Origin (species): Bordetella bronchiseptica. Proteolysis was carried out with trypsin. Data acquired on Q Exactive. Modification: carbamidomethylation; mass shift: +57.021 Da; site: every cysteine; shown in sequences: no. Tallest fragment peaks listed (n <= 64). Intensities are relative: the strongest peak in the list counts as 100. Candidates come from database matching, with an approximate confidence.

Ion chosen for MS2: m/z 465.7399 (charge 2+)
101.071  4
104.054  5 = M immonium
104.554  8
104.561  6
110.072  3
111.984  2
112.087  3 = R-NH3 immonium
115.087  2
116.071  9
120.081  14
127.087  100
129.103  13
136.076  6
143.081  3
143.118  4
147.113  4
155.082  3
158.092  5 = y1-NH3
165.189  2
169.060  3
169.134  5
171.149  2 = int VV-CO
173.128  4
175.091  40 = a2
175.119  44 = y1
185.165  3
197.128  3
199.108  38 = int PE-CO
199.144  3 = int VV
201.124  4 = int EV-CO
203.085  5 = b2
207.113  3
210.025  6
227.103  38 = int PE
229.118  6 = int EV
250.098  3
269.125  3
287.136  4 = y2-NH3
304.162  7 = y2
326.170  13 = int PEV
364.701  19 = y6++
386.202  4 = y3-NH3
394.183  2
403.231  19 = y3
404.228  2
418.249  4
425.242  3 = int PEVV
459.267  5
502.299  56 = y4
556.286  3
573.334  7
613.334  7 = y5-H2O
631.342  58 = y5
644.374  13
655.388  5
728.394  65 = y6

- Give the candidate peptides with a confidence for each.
  * AMPEVVER (99%)

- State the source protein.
  Aspartate carbamoyltransferase (pyrB_1, A0ABR4RD14), residues 62 to 69.

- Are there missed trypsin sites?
  There are none.

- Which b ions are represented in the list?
  b2.